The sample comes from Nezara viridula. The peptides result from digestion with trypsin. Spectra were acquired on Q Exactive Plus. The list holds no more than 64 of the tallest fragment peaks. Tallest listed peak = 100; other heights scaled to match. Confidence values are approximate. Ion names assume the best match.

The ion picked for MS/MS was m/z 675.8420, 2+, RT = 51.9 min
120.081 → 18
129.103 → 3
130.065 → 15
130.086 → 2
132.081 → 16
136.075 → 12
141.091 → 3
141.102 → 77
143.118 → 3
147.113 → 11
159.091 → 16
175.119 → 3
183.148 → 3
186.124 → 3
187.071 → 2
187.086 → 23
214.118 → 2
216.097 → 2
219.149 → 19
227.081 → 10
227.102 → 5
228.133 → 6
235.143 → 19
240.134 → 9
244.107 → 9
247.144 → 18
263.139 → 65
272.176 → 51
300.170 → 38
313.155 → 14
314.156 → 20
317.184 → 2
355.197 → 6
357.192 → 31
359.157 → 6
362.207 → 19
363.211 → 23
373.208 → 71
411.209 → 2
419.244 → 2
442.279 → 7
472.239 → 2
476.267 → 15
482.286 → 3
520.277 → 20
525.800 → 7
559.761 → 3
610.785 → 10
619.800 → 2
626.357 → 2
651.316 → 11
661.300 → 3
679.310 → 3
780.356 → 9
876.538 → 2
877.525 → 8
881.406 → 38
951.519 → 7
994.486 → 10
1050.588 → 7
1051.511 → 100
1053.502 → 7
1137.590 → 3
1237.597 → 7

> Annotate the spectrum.
147.11 = y1, 373.21 = y3, 520.28 = y4, 651.32 = y5, 780.36 = y6, 881.41 = y7, 994.49 = y8, 1051.51 = y9, 1237.60 = y10, 300.17 = b2, 357.19 = b3, 129.10 = y1-H2O, 130.09 = y1-NH3, 355.20 = y3-H2O, 610.79 = y10-NH3 2+, 272.18 = a2, 227.10 = PE internal, 244.11 = WG internal, 120.08 = imm. F, 159.09 = imm. W

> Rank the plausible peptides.
LWGLTEMFPEK [99%]

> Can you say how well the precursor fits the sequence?
Using the theoretical m/z of 675.8418, one obtains an error of +0.4 ppm.

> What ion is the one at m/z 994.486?
The ion at m/z 994.486 is y8, corresponding to the last 8 residues (LTEMFPEK), charge 1+.

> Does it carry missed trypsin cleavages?
There are none.

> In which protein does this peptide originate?
Mitochondrial import receptor subunit TOM22 homolog (NEZAVI_LOCUS13684, A0A9P0MVU6), residues 45 to 55.